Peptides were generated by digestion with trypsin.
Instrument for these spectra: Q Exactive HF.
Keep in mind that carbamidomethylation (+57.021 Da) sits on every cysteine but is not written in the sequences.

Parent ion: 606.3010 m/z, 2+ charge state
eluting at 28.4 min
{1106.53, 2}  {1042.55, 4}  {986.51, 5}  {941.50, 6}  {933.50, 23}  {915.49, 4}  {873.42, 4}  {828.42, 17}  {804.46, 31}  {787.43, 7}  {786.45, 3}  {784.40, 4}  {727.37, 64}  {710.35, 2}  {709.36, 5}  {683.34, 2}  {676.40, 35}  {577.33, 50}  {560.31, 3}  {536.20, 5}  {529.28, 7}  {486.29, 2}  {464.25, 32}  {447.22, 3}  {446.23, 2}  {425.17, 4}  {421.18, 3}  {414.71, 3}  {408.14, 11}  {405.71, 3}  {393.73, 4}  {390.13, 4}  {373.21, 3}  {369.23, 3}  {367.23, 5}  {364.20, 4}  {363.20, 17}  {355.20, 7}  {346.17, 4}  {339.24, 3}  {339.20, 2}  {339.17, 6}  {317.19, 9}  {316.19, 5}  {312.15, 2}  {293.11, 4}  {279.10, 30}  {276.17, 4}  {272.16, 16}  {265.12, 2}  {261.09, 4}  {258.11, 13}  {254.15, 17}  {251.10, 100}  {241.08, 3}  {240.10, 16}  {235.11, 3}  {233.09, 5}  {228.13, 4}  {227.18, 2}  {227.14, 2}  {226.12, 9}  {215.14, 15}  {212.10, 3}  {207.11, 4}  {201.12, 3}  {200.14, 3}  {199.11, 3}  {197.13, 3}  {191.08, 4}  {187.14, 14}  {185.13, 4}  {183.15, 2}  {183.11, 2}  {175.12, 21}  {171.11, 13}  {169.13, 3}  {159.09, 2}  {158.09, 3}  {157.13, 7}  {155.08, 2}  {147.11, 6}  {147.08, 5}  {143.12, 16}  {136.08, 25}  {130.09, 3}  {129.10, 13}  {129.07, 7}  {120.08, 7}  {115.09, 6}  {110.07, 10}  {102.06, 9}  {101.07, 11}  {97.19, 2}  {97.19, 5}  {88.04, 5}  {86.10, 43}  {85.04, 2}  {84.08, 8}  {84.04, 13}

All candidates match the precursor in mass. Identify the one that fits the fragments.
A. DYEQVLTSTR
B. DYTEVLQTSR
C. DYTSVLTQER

A
Looking at matched b and y ions, we get 11 for A, 4 for B and 4 for C.

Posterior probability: 0.99
Peak identities: 175.12: y(1); 276.17: y(2); 363.20: y(3); 464.25: y(4); 577.33: y(5); 676.40: y(6); 804.46: y(7); 933.50: y(8); 279.10: b(2); 408.14: b(3); 536.20: b(4); 158.09: y(1)-NH3; 346.17: y(3)-NH3; 446.23: y(4)-H2O; 447.22: y(4)-NH3; 786.45: y(7)-H2O; 787.43: y(7)-NH3; 393.73: y(7)-H2O 2+; 915.49: y(8)-H2O; 261.09: b(2)-H2O; 390.13: b(3)-H2O; 88.04: a(1); 251.10: a(2); 187.14: internal-LT-CO; 197.13: internal-LT-H2O; 200.14: internal-QV-CO; 215.14: internal-LT; 228.13: internal-QV; 240.10: internal-EQ-H2O; 258.11: internal-EQ; 265.12: internal-YE-CO; 293.11: internal-YE; 421.18: internal-YEQ; 84.04: Imm-E-H2O; 86.10: Imm-L/I; 101.07: Imm-Q; 102.06: Imm-E; 136.08: Imm-Y